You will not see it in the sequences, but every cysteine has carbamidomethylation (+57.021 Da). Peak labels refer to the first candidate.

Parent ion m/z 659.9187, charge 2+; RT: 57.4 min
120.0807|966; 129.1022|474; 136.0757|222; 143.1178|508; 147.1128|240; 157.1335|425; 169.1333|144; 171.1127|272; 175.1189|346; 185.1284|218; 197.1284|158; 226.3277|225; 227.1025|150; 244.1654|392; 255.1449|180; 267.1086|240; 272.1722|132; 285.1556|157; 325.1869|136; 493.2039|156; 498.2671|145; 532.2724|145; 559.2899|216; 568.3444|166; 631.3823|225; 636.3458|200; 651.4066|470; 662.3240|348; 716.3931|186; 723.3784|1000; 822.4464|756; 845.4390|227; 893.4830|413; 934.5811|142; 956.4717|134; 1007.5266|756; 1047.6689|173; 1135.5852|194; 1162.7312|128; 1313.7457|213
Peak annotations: 175.1189: y_1, 255.1449: y_2-NH3, 272.1722: y_2, 651.4066: prec-NH3^2, 934.5811: b_9, 1047.6689: b_10, 1162.7312: y_11
First choice: RALAAQLPLIPR - 90%
Elemental formula: C60H107N19O14
Calculated mass: 1317.8245 Da
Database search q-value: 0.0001
Precursor neutral mass: 1317.823 Da
Another precursor seems to contribute: ALQNAVSTFVNR (2+), giving 185.1284: b_2, 498.2671: b_5, 636.3458: y_5, 723.3784: y_6, 822.4464: y_7, 893.4830: y_8, 1007.5266: y_9, 1135.5852: y_10

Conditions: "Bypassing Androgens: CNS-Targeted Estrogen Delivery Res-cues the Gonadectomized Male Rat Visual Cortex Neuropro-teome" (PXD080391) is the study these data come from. Material from Rattus norvegicus was analysed. Experimental condition: strain: Brown Norway; material: visual cortex. Protein digestion was performed with trypsin. Spectrometer: Orbitrap Exploris 480.